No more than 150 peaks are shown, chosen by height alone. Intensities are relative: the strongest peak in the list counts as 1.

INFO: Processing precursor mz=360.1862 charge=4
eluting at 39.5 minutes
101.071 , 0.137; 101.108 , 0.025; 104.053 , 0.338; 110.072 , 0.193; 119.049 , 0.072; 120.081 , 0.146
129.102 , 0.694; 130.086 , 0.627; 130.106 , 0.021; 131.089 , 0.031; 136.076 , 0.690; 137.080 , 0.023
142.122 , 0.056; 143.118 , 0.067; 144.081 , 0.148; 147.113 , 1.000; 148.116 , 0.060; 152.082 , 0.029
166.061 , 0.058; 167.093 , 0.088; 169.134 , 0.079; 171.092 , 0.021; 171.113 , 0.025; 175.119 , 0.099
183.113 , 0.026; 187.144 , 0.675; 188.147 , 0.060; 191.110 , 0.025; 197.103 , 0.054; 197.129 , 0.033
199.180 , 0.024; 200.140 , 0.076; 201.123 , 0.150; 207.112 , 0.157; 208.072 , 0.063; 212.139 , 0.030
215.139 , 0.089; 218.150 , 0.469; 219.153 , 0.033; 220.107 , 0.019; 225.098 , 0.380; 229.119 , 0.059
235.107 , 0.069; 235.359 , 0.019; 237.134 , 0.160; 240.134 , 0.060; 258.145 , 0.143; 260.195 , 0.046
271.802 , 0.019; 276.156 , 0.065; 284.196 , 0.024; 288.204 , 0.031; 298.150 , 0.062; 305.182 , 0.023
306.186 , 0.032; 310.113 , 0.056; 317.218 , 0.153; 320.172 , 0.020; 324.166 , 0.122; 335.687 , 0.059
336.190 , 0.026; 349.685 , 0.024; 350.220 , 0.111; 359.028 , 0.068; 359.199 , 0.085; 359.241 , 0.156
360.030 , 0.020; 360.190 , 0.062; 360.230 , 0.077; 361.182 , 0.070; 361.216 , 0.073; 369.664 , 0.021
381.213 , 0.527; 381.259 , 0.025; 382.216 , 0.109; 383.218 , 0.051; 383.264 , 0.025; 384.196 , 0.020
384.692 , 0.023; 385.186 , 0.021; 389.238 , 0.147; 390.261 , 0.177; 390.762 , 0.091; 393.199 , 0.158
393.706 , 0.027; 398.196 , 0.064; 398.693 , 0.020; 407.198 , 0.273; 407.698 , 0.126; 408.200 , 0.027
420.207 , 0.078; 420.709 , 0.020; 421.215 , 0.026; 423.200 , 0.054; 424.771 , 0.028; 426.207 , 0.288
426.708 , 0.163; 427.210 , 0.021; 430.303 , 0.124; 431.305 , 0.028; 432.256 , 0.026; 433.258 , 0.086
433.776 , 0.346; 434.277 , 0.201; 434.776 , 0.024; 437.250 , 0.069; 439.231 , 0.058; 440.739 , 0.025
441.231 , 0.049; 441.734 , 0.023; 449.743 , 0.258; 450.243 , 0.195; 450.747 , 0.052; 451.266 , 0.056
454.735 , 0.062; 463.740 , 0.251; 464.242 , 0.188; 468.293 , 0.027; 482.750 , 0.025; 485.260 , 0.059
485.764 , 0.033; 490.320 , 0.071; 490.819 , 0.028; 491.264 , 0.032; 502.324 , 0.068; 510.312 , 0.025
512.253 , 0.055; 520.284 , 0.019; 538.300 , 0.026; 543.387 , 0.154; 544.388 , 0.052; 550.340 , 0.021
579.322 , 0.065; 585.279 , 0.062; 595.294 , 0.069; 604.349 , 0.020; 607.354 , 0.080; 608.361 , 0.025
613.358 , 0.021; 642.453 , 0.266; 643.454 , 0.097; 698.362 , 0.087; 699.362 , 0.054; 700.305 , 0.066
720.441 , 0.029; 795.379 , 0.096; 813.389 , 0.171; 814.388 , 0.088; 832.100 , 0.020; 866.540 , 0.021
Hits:
* LDH(cam)KFDLMYAK (prob. 45%)
* (cam)-LDHKFDLMYAK (prob. 25%)
* none of these (prob. 30%)
Marked peaks, assuming the first: [(101.11, "immonium K"), (104.05, "immonium M"), (110.07, "immonium H"), (120.08, "immonium F"), (129.10, "y1-H2O"), (130.09, "y1-NH3"), (130.11, "y1-H2O isotope"), (131.09, "y1-NH3 isotope"), (136.08, "immonium Y"), (137.08, "immonium Y isotope"), (147.11, "y1"), (148.12, "y1 isotope"), (191.11, "y3++"), (200.14, "y2-H2O"), (201.12, "a2"), (207.11, "internal-YA-CO"), (218.15, "y2"), (219.15, "y2 isotope"), (229.12, "b2"), (235.11, "internal-YA"), (271.80, "b6+++"), (310.11, "internal-DH(cam)"), (349.69, "b5++"), (381.21, "y3"), (382.22, "y3 isotope"), (383.22, "y3 2nd isotope"), (398.20, "b6-H2O++"), (407.20, "b6++"), (407.70, "b6++ isotope"), (408.20, "b6++ 2nd isotope"), (423.20, "b3"), (454.74, "b7-H2O++"), (463.74, "b7++"), (464.24, "b7++ isotope"), (512.25, "y4"), (585.28, "internal-DH(cam)KF"), (698.36, "b5"), (699.36, "b5 isotope"), (795.38, "b6-H2O"), (813.39, "b6"), (814.39, "b6 isotope")]

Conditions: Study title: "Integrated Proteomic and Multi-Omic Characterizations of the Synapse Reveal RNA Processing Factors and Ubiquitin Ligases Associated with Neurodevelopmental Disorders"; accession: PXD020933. Species listed for the study: Homo sapiens and Mus musculus. The enzyme used for digestion was trypsin. The fragmentation method was HCD, and the measurements were made on Q Exactive.